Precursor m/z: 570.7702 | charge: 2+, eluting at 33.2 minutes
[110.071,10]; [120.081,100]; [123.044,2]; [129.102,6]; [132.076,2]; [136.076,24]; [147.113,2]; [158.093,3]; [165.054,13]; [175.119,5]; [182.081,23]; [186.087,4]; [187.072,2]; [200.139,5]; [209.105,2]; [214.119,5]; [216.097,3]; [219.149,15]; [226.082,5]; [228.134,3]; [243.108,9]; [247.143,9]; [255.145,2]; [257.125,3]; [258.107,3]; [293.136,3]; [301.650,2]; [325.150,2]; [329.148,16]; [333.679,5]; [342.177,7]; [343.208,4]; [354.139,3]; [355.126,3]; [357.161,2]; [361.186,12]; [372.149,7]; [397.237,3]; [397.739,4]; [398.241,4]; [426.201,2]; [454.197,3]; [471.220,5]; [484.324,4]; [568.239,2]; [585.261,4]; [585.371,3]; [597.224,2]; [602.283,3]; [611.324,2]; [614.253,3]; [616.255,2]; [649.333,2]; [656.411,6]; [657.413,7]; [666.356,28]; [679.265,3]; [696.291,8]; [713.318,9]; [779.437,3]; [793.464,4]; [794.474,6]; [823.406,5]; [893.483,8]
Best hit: VNQENQVFY, 99%
PTMs: none | Precursor mass error: +1.0 ppm | Bond coverage: 7 of 8 | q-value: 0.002
Peak identities:
immonium F	120.081
immonium Y	136.076
y(1)	182.081
y(2)	329.148
int VF-CO	219.149
b(6)	713.318
int VF	247.143
int NQ	243.108
b(6)-NH3	696.291
int NQE	372.149
b(3)	342.177
b(4)	471.220
b(2)	214.119
int QV-CO	200.139
b(5)	585.261
int NQE-H2O	354.139
b(4)-NH3	454.197
int QV	228.134
int QE	258.107
b(3)-NH3	325.150
b(5)-NH3	568.239

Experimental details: The digestion used trypsin. For these measurements the instrument was Q Exactive and fragmentation was done by HCD.